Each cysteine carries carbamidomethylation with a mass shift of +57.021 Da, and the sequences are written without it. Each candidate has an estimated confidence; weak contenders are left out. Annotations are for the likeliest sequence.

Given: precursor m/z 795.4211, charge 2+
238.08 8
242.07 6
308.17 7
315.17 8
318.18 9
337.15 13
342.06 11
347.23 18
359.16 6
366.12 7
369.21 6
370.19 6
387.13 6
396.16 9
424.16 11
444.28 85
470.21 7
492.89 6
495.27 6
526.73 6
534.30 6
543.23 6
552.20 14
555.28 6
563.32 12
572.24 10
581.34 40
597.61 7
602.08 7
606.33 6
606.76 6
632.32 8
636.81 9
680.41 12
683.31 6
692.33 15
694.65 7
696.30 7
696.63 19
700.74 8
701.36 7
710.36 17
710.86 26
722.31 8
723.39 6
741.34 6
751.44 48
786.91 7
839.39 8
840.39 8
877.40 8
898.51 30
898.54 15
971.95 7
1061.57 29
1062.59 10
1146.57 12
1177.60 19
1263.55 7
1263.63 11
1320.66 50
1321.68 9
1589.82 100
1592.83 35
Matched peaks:
- 347.23: y3
- 444.28: y4
- 581.34: y5
- 680.41: y6
- 751.44: y7
- 898.51: y8
- 1061.57: y9
- 1263.63: y11
- 632.32: y11++
- 1320.66: y12
- 710.36: y13++
- 692.33: b7
- 839.39: b8
- 1146.57: b11
- 563.32: y5-H2O
- 701.36: y13-H2O++
- 786.91: precursor-NH3++
- 1589.82: precursor
- 308.17: int(AVH)
- 318.18: int(FAV)
- 710.86: y13++ 13C
- 840.39: b8 13C
Leading candidate: GLVGSDYFAVHPTVK (99%)
PTMs: none; Molecular formula: C74H112N18O21; Precursor mass error: +1.7 ppm; Explained intensity: 60%; Bonds covered: 10 of 14; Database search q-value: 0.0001; Protein: Aminopeptidase (CCNA_02933, A0A0H3CBT6); Position in protein: 402-416; Species: Caulobacter vibrioides; Observed mass: 1588.828 Da

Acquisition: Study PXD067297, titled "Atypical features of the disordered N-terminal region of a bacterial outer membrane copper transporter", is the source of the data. Taxonomy: Caulobacter vibrioides NA1000. The sample: strain: NA1000; medium: PYE. The peptides result from digestion with trypsin. Instrument: timsTOF Pro.